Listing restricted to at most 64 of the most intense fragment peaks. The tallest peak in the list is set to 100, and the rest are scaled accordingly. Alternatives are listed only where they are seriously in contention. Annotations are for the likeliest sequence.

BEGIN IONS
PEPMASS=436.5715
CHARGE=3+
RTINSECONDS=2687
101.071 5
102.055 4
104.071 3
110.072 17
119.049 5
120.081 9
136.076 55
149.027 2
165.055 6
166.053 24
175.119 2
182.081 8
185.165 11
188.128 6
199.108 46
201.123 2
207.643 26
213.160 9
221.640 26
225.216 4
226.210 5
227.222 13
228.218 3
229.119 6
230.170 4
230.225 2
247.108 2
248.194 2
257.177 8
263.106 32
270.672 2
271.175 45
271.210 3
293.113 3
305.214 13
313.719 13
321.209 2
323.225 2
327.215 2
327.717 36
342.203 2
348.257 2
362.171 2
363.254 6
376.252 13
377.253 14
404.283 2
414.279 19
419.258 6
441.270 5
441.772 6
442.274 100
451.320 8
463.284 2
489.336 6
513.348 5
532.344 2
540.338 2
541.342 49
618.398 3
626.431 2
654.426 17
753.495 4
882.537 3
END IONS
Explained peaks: y1 (166.053), y2 (263.106), b1 (442.274), b1 2+ (221.640), b2 (541.342), b2 2+ (271.175), b3 (654.426), b3 2+ (327.717), b4 (753.495), b4 2+ (377.253), b5 (882.537), b5 2+ (441.772), y2-CH4SO (199.108), y3-CH4SO (362.171), a1 (414.279), a2 (513.348), a3 (626.431), int. VL-CO (185.165), int. VE-CO (201.123), int. VL (213.160), int. VE (229.119), int. EY (293.113), int. LVE (342.203), int. VLVE (441.270), Imm-E (102.055), Imm-H (110.072), Imm-Y (136.076), intact tag (305.214)
Proposed peptide: [TMTpro]-HVLVEYPM[Oxidation]
Estimated probability: 99%
Elemental formula: C54[13C]7H95N11[15N]2O16S | Calculated mass: 1306.6916 Da | Error: +0.8 ppm | Backbone bonds with an ion: 7 of 7 | Protein's organism: Homo sapiens | Order not shown by the fragments: none

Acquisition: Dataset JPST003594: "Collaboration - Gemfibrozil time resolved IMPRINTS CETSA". The sample comes from Homo sapiens. PC3 cells treated with gemfibrozil or DMSO, heat-challenged at several temperatures, soluble proteins digested, TMT16 labelled and pooled per temperature, fractionated offline, analysed on a Q Exactive. Experimental condition: strain: PC3; fraction: 7. Digest: trypsin. Acquisition details: instrument Q Exactive, fragmentation HCD.